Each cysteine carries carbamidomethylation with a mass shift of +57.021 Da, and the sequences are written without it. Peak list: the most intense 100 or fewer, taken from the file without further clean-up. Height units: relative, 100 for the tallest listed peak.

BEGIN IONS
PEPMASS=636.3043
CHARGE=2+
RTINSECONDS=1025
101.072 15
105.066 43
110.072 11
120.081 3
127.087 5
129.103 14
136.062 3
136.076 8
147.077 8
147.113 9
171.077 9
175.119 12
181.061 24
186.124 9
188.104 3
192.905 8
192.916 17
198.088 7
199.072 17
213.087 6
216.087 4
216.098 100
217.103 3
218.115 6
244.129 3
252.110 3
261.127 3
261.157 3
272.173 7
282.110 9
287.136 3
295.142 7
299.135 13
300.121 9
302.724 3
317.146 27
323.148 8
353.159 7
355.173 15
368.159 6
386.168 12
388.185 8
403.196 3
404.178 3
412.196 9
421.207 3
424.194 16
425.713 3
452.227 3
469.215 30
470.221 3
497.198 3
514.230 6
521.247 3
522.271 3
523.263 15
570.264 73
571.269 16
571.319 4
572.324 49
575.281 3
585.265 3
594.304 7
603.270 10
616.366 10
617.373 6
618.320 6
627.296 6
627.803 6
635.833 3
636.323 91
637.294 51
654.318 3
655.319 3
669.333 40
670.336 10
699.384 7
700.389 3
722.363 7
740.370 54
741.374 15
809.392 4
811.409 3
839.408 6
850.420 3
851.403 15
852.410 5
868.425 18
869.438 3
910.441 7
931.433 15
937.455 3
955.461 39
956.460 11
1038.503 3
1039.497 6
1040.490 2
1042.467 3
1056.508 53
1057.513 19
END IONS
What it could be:
1. SQTSQAVTGGHAQ, very high
Molecular formula: C50H82N18O21 | Error: +3.0 ppm | Share of listed intensity explained: 57% | Protein match: Cornulin (CRNN, Q9UBG3) | Residues whose order the peaks leave open: S1-Q2
Matched peaks:
mz,ion
101.072,imm Q
110.072,imm H
147.077,y1
188.104,a2
198.088,b2-H2O
199.072,b2-NH3
216.098,b2
217.103,b2+i
218.115,y2
252.110,GGH internal
287.136,SQA internal
299.135,b3-H2O
300.121,b3-NH3
317.146,b3
323.148,GGHA internal
353.159,TGGH internal
355.173,y3
386.168,b4-H2O
388.185,TSQA internal
404.178,b4
412.196,y4
425.713,y9-H2O(2+)
469.215,y5
470.221,y5+i
514.230,b5-H2O
570.264,y6
571.269,y6+i
575.281,a6
585.265,b6-H2O
603.270,b6
627.296,p-H2O(2+)
627.803,p-H2O(2+)+i
669.333,y7
670.336,y7+i
722.363,y8-H2O
740.370,y8
741.374,y8+i
850.420,y9-H2O
851.403,y9-NH3
852.410,y9-NH3+i
868.425,y9
937.455,y10-H2O
955.461,y10
956.460,y10+i
1038.503,y11-H2O
1056.508,y11
1057.513,y11+i

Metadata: Origin (species): Homo sapiens. The sample: material: saliva; clinical group: healthy; fraction: 2. Which fragmentation method? HCD.